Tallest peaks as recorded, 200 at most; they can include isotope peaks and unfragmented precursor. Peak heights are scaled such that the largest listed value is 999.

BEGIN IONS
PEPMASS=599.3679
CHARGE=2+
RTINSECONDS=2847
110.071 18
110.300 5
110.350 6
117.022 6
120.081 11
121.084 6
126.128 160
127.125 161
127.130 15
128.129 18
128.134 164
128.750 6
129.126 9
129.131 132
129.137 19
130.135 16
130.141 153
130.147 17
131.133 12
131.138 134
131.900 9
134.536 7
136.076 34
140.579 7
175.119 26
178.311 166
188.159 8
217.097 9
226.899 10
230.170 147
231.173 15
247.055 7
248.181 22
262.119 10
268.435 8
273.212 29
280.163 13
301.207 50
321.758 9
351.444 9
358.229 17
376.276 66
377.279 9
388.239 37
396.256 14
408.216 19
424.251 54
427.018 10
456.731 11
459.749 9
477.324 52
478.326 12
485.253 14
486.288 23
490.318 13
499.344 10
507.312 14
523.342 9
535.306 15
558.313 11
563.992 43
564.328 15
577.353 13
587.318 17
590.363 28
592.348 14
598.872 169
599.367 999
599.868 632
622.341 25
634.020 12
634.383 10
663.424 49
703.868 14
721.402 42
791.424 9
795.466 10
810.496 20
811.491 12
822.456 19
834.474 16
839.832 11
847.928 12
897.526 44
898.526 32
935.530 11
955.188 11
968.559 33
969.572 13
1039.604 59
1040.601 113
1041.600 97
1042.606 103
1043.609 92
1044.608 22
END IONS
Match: [TMT6plex]-ASFSVTK[TMT6plex] (prob. 99%)
Chemical formula: C49[13C]8H94N10[15N]2O15
Calculated monoisotopic mass: 1196.7171 Da
Precursor mass error: +3.5 ppm
Share of listed intensity explained: 68%
Observed mass: 1196.721 Da
Order not shown by the fragments: none
Annotation: immonium F = 120.081, tag reporter = 126.128, tag reporter = 127.125, tag reporter = 127.130, tag reporter = 128.129, tag reporter = 128.134, tag reporter = 129.126, tag reporter = 129.131, tag reporter = 129.137, tag reporter = 130.135, tag reporter = 130.141, tag reporter = 130.147, tag reporter = 131.133, tag reporter = 131.138, cleaved tag = 230.170, cleaved tag 13C = 231.173, a_1 = 273.212, b_1 = 301.207, y_1 = 376.276, y_1 13C = 377.279, b_2 = 388.239, y_2 = 477.324, y_2 13C = 478.326, a_3 = 507.312, b_3 = 535.306, prec-H2O^2 = 590.363, prec^2 = 599.367, prec^2 13C = 599.868, b_4 = 622.341, y_4 = 663.424, b_5 = 721.402, y_5 = 810.496, b_6 = 822.456, y_6 = 897.526, y_6 13C = 898.526

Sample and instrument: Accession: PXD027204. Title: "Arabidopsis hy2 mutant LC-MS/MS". This sample is of Arabidopsis thaliana origin. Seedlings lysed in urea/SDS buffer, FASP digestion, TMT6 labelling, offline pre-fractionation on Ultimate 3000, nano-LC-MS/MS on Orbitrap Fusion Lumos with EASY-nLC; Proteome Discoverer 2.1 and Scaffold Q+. Conditions of this sample: strain: Col-4; material: seedlings; genotype: wild type; medium: half-strength Murashige and Skoog, 1% sucrose, agar; fraction: 5. Protein cleavage by trypsin. Run on Orbitrap Fusion Lumos, fragmented with HCD.